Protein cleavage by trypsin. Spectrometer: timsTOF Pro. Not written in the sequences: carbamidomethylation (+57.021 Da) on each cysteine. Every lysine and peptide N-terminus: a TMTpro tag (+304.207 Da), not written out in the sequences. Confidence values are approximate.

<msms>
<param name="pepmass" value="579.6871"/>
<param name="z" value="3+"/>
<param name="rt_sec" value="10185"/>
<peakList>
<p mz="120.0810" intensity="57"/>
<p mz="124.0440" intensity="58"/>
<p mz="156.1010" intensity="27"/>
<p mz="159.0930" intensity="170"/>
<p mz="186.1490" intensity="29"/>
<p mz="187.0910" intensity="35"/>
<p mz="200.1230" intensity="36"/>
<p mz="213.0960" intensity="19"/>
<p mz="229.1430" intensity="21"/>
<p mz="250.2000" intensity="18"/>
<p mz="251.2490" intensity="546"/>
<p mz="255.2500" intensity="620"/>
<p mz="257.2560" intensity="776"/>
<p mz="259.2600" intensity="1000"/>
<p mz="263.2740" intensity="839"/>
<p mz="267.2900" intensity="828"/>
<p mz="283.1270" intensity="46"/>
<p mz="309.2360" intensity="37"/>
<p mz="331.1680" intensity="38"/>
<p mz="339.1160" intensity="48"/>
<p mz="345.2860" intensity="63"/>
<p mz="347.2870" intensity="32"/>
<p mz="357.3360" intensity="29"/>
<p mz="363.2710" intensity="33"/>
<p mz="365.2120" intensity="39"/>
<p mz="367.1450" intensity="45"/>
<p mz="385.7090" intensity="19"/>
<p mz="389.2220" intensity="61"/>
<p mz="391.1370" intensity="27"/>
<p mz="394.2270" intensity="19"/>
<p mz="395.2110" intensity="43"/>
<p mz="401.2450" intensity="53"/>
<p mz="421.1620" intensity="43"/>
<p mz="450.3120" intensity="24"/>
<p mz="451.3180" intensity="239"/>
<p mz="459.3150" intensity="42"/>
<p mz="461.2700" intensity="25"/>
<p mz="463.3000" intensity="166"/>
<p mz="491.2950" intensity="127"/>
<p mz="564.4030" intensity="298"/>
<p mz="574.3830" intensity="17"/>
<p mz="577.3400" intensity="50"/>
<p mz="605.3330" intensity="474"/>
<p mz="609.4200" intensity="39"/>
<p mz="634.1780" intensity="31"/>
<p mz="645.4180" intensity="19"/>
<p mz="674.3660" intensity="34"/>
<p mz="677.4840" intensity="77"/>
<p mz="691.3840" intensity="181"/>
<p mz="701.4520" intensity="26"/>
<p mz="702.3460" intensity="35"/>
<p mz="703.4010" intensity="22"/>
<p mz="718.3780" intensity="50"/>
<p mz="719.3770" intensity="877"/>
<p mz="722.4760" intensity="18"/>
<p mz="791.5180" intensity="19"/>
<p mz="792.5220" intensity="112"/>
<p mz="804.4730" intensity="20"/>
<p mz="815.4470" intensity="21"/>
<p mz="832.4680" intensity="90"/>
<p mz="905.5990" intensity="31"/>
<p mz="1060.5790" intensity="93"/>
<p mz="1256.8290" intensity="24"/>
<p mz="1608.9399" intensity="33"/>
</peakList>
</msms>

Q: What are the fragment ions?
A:
719.3770,b_3
605.3330,b_2
564.4030,y_2
451.3180,y_1
691.3840,a_3
159.0930,immonium W
463.3000,a_1
491.2950,b_1
792.5220,y_4
1060.5790,b_6
832.4680,b_4
677.4840,y_3
577.3400,a_2
702.3460,b_3-NH3
905.5990,y_5
815.4470,b_4-NH3
804.4730,a_4

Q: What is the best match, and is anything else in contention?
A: WNNILDLLK
Confidence: confident, 99%

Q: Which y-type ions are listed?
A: y1, y2, y3, y4 and y5.